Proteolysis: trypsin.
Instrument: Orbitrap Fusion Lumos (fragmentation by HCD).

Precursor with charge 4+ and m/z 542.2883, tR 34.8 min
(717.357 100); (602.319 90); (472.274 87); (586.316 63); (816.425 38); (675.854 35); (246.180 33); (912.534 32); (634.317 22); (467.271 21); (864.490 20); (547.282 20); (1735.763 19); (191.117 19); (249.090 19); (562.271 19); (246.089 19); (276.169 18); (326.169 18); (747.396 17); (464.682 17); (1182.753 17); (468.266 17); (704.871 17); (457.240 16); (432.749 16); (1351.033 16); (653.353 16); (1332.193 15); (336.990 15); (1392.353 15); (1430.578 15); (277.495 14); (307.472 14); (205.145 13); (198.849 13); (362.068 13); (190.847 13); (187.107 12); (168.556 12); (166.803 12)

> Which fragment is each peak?
  246.180 y2 +VK
  472.274 y4 +PE
  586.316 y5 +N
  717.357 y6 +M
  816.425 y7 +V
  276.169 b2 +FK
  547.282 b5 +AEA
  634.317 b6 +S
  747.396 b7 +L
  602.319 b11++
  675.854 b12++ +F
  246.089 internal MN
  326.169 internal PEV
  457.240 internal KEQA

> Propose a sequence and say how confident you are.
FKAEASLKEQAFVMNPEVK
Confidence: 99%

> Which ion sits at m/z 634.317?
Ion: b6. m/z: 634.317. Corresponds to the first 6 residues (FKAEAS), charge 1+.

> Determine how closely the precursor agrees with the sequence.
A theoretical m/z of 542.2870 puts the error at +2.3 ppm.

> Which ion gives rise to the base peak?
It is y6 at m/z 717.357: the last 6 residues (MNPEVK), charge 1+.